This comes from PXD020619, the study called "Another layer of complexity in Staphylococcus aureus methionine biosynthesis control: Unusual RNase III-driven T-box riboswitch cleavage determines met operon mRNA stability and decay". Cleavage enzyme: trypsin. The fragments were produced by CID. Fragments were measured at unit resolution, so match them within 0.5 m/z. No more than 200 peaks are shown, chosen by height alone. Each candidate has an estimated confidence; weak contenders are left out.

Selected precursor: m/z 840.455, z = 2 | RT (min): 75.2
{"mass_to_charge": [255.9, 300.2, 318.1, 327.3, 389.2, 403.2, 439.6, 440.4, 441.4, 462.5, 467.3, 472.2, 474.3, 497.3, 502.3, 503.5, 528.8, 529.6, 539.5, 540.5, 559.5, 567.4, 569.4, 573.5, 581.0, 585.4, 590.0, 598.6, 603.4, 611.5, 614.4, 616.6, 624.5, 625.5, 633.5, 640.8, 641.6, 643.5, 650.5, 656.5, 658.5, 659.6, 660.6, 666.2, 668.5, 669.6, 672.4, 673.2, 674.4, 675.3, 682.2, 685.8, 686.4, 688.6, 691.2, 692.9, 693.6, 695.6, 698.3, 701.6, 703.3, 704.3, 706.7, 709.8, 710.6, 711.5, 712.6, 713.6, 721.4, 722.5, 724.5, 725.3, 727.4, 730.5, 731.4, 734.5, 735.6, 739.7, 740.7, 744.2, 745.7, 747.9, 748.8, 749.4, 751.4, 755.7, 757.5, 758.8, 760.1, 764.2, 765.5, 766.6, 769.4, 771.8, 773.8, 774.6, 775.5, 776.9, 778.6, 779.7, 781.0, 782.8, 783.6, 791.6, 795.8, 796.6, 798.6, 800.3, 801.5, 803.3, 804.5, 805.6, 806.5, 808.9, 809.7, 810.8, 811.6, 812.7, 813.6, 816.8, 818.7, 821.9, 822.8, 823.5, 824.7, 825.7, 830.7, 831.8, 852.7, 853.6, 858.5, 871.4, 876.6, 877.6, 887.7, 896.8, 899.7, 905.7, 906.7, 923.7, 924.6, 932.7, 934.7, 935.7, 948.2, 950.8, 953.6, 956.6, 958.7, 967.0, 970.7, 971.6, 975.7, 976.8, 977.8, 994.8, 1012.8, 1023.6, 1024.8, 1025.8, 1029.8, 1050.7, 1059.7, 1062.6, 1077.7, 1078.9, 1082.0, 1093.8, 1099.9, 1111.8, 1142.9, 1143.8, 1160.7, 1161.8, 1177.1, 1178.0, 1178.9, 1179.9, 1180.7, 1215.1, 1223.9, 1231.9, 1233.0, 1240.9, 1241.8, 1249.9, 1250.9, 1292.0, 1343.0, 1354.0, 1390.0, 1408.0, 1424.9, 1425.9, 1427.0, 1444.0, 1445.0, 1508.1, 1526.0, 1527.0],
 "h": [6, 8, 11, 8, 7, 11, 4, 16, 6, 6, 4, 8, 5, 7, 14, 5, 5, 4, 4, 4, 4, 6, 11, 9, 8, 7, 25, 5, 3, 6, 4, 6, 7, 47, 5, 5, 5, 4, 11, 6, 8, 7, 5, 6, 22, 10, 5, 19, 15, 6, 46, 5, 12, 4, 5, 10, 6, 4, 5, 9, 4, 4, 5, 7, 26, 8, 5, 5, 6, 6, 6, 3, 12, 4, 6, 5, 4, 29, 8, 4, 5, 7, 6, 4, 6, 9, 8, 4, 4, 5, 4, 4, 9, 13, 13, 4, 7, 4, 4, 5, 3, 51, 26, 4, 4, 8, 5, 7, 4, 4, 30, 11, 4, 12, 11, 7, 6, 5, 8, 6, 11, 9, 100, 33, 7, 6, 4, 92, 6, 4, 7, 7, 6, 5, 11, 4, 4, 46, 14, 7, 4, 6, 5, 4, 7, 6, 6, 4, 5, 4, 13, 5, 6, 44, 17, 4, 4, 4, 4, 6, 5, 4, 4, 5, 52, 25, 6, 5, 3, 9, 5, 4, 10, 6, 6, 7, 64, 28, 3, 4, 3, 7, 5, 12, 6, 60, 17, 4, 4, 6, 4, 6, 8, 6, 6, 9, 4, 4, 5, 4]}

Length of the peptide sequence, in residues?
The peptide has 16 residues.

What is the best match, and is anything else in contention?
DSDIATTATK(+8)VELATK(+8), 0.99

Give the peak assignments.
y3 = 327.3; y4 = 440.4; y5 = 569.4; y6 = 668.5; y7 = 804.5; y8 = 905.7; y9 = 976.8; y10 = 1077.7; y11 = 1178.9; y11++ = 590.0; y12 = 1249.9; y12++ = 625.5; y13++ = 682.2; y14++ = 739.7; y15++ = 782.8; b3 = 318.1; b5 = 502.3; b6 = 603.4; b8 = 775.5; b11 = 1111.8; b14 = 1424.9; y6-H2O = 650.5; y8-H2O = 887.7; y9-H2O = 958.7; y12-H2O = 1231.9; y13-H2O++ = 673.2; b3-H2O = 300.2; b6-H2O = 585.4; b7-H2O = 686.4; b8-H2O = 757.5; b9-H2O = 858.5; a4 = 403.2; a5 = 474.3; precursor-H2O++ = 831.8; y4 iso1 = 441.4; b5 iso1 = 503.5; y6 iso1 = 669.6; y7 iso1 = 805.6; y8 iso1 = 906.7; y9 iso1 = 977.8; y10 iso1 = 1078.9; y11 iso1 = 1179.9; y12-H2O iso1 = 1233.0; y12 iso1 = 1250.9; b14 iso1 = 1425.9

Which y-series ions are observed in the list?
y3, y4, y5, y6, y7, y8, y9, y10, y11, y12, y13, y14 and y15.

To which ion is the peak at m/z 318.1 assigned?
The peak at m/z 318.1 is assigned to b3, which represents the first 3 residues (DSD), charge 1+.

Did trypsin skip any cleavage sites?
Missed cleavages: none.

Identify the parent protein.
Large ribosomal subunit protein uL18 (rplR, A6QJ76), residues 60 to 75.